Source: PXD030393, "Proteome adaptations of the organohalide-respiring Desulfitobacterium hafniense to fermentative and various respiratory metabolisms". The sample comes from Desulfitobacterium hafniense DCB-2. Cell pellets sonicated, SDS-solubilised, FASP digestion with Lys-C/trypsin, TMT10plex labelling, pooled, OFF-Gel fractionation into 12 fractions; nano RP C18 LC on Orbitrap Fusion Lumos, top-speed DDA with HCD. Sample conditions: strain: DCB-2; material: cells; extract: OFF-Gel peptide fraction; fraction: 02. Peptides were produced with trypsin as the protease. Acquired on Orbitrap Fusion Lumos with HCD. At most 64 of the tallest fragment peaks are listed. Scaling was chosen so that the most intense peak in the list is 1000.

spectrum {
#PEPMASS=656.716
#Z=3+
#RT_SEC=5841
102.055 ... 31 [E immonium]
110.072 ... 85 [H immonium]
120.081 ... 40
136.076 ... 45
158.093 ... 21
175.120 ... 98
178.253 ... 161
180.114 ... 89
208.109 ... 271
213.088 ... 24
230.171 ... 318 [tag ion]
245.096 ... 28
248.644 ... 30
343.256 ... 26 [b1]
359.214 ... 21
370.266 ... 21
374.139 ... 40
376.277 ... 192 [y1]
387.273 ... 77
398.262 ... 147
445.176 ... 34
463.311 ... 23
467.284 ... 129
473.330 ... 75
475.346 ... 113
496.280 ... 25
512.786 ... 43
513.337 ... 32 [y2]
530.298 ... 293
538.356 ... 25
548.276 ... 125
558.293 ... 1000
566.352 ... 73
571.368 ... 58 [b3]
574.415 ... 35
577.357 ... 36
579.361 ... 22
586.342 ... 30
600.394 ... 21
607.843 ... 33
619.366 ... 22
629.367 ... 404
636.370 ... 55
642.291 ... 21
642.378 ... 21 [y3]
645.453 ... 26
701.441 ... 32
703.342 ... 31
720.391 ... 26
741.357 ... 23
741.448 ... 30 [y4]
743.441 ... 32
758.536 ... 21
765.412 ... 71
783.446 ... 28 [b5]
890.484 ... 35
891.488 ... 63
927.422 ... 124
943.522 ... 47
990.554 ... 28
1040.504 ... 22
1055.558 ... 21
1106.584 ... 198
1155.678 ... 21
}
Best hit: [TMT6plex]-LLDPDM[Oxidation]ALLVEHK[TMT6plex], 90%
Formula: C83[13C]8H152N18[15N]2O25S; Explained intensity: 15%; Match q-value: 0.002; Organism: Desulfitobacterium hafniense; Observed mass: 1967.126 Da; Residues whose order the peaks leave open: L2-D3, P4-D5, M6-L9